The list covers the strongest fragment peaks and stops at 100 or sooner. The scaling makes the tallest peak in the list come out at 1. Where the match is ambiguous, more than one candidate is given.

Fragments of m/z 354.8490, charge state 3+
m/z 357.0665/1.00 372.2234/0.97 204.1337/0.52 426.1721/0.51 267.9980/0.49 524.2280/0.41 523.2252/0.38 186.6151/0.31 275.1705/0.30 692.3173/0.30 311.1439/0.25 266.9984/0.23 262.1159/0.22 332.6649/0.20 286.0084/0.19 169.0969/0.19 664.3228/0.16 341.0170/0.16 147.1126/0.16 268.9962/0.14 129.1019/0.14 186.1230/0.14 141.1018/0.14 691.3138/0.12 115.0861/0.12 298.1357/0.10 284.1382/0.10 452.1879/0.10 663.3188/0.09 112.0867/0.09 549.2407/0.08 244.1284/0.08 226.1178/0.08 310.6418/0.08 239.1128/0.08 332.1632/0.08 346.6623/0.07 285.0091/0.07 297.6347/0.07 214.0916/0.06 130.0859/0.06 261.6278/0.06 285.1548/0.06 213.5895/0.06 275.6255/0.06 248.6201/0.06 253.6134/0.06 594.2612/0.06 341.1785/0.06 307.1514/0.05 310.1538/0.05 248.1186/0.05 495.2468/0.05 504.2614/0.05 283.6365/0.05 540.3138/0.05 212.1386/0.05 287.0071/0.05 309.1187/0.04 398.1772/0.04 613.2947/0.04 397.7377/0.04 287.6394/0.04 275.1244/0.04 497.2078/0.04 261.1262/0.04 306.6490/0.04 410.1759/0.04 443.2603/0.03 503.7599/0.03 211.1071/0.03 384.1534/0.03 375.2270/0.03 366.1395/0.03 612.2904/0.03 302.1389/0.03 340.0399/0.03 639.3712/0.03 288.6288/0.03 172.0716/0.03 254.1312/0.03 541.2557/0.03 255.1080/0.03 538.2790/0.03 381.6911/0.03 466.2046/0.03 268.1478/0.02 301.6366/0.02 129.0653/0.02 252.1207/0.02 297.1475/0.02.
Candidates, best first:
#1 GN[Ammonia-loss]DRPPAPAGK | 60%
#2 GN[Ammonia-loss]RDPPAPAGK | 5%
Measured neutral mass: 1061.525 Da
Ions assigned (top candidate):
112.0867	R-17 immonium
129.1019	y(1)-18
130.0859	y(1)-17
147.1126	y(1)
186.1230	y(2)-18
186.6151	y(4)(2+)
204.1337	y(2)
213.5895	b(4)(2+)
226.1178	PAG internal
262.1159	b(5)(2+)
275.1705	y(3)
301.6366	b(6)-18(2+)
310.6418	b(6)(2+)
372.2234	y(4)
398.1772	a(4)
426.1721	b(4)
443.2603	y(5)
466.2046	N[Ammonia-loss]DRP internal
523.2252	b(5)
540.3138	y(6)
663.3188	a(7)
691.3138	b(7)

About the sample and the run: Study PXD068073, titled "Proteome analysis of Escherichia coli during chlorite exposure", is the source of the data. Taxonomy: Escherichia coli. Escherichia coli Spy chaperone was purified and analysed by mass spectrometry for methionine oxidation. Purified Spy was left untreated, oxidised in vitro with H2O2, or oxidised and then treated with MsrP. The design tests whether MsrP reduces Spy methionine sulfoxide. Digestion: trypsin. Instrument of acquisition: Orbitrap Astral.